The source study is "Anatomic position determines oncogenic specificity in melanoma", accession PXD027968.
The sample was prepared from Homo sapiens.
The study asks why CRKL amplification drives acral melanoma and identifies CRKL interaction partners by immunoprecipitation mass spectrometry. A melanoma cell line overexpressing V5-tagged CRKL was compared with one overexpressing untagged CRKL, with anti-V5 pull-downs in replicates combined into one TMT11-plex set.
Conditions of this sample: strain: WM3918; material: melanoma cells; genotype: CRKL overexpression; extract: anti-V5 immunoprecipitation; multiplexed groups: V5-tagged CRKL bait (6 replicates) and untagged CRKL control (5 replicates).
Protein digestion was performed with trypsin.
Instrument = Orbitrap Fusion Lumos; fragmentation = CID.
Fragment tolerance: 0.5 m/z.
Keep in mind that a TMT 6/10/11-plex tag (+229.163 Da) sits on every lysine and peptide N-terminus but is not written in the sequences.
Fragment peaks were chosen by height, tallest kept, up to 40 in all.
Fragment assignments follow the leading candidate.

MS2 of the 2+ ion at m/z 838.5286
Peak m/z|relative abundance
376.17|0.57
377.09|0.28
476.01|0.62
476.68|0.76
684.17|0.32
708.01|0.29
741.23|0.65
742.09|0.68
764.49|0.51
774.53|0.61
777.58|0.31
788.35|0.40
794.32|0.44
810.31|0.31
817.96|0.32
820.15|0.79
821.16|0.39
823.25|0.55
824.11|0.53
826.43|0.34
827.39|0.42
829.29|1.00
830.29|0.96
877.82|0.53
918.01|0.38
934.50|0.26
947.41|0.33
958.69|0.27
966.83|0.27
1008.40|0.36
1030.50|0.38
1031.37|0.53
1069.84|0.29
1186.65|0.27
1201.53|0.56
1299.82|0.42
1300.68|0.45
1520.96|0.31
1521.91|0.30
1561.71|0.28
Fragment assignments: {"y(1)": 376.17, "b(5)": 774.53, "y(5)": 788.35, "precursor-H2O(2+)": 829.29, "y(9)": 1186.65, "b(9)": 1201.53, "y(10)": 1299.82, "b(10)": 1300.68}
Top candidate: FIGNLNTLVVK (confidence 99%)
PTMs: only the fixed ones; Molecular formula: C73[13C]8H136N16[15N]2O19; Theoretical neutral mass: 1675.0438 Da; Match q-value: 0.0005; Measured neutral mass: 1675.043 Da